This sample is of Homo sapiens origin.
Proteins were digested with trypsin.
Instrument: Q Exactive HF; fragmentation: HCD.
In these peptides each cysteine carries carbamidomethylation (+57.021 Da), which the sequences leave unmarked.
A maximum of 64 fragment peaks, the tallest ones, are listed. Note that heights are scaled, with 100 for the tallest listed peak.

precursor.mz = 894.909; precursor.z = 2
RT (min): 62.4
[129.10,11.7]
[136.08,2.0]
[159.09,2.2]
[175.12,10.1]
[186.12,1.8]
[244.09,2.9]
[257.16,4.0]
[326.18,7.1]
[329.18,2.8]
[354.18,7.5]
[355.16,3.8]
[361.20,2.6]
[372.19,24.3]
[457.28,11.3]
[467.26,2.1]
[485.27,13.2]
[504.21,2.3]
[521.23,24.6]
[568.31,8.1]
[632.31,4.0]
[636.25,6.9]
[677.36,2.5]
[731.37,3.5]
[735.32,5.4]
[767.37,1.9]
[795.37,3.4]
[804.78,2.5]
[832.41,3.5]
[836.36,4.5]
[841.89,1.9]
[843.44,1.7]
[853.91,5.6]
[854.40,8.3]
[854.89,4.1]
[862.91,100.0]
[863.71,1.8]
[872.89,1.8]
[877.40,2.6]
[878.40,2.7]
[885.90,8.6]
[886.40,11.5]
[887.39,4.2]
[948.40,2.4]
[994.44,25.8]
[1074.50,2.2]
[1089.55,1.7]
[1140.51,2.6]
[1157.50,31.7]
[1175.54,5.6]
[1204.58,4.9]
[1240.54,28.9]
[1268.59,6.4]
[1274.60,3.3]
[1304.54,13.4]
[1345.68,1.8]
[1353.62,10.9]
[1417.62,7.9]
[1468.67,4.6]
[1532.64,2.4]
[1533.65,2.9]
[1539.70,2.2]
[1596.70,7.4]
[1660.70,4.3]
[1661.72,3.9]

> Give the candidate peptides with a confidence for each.
KGADIM[Oxidation]YTGTVDCWR, probability 0.99

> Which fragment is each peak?
175.12 [y1]; 361.20 [y2]; 521.23 [y3]; 636.25 [y4]; 735.32 [y5]; 836.36 [y6]; 994.44 [y8]; 1157.50 [y9]; 1304.54 [y10]; 1417.62 [y11]; 1532.64 [y12]; 1660.70 [y14]; 186.12 [b2]; 257.16 [b3]; 372.19 [b4]; 485.27 [b5]; 632.31 [b6]; 795.37 [b7]; 1268.59 [b12]; 504.21 [y3-NH3]; 1240.54 [y10-CH4SO]; 1353.62 [y11-CH4SO]; 354.18 [b4-H2O]; 355.16 [b4-NH3]; 467.26 [b5-H2O]; 568.31 [b6-CH4SO]; 878.40 [b8-H2O]; 1089.55 [b11-CH4SO]; 1204.58 [b12-CH4SO]; 1596.70 [b14-H2O]; 457.28 [a5]; 767.37 [a7]; 862.91 [p-CH4SO++]; 885.90 [p-H2O++]; 886.40 [p-NH3++]; 244.09 [int. GAD]; 136.08 [immonium Y]; 159.09 [immonium W]; 1533.65 [y12 M+1]

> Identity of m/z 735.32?
The ion at m/z 735.32 is y5, corresponding to the last 5 residues (VDCWR), charge 1+.

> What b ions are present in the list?
b2, b3, b4, b5, b6, b7 and b12.

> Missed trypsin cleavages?
No cut occurred after K1, so the count is 1.